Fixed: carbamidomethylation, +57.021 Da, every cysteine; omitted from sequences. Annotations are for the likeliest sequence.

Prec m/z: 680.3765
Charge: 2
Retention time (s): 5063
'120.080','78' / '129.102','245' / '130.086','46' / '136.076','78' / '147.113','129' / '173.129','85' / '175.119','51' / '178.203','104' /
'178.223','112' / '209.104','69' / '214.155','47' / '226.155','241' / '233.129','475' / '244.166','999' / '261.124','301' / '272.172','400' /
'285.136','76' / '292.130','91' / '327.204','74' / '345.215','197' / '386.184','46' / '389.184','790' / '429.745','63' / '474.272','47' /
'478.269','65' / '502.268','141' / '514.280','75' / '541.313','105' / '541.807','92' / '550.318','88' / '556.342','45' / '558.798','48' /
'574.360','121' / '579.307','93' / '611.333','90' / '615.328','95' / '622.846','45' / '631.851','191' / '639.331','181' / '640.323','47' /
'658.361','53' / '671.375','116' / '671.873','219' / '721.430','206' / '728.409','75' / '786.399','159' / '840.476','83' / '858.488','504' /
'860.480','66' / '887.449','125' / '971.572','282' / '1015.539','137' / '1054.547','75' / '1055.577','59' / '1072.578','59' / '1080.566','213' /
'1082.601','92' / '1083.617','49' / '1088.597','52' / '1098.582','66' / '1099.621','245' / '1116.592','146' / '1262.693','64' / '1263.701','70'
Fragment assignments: 120.080 is imm(F), 129.102 is y1-H2O, 130.086 is y1-NH3, 136.076 is imm(Y), 147.113 is y1, 226.155 is y2-H2O, 233.129 is a2, 244.166 is y2, 261.124 is b2, 285.136 is HF internal, 292.130 is YQ internal, 327.204 is y3-H2O, 345.215 is y3, 386.184 is HFT internal, 389.184 is b3, 429.745 is y7++, 474.272 is a4, 478.269 is FTKT internal, 502.268 is b4, 514.280 is HFTK internal, 541.313 is y9-H2O++, 541.807 is y9-NH3++, 550.318 is y9++, 556.342 is y5-H2O, 558.798 is b9++, 574.360 is y5, 611.333 is a5, 622.846 is y10-H2O++, 631.851 is y10++, 639.331 is b5, 671.375 is parent-H2O++, 671.873 is parent-NH3++, 721.430 is y6, 786.399 is b6, 840.476 is y7-H2O, 858.488 is y7, 887.449 is b7, 971.572 is y8, 1015.539 is b8, 1082.601 is y9-NH3, 1088.597 is a9, 1098.582 is b9-H2O, 1099.621 is y9, 1116.592 is b9, 1262.693 is y10, 1263.701 is y10 iso1
Candidate: PYQIHFTKTPK
Confidence: 99%
PTMs: none; Elemental formula: C65H98N16O16; Intensity explained: 82%; Bond coverage: 10 of 10; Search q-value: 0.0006; Neutral mass: 1358.738 Da; Cleavage: one end was not made by the enzyme

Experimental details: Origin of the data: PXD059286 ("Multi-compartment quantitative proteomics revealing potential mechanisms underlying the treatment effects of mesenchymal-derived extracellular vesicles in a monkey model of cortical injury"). Organism(s): Macaca mulatta. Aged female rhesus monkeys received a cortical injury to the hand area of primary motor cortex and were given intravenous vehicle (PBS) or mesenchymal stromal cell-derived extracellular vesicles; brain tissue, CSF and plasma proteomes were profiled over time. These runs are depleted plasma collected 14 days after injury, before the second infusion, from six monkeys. Recorded for this sample: material: depleted plasma; health: cortical injury of primary motor cortex; time: 14 days after injury (before second infusion). Protease: trypsin. Acquired on Orbitrap Fusion Lumos with HCD.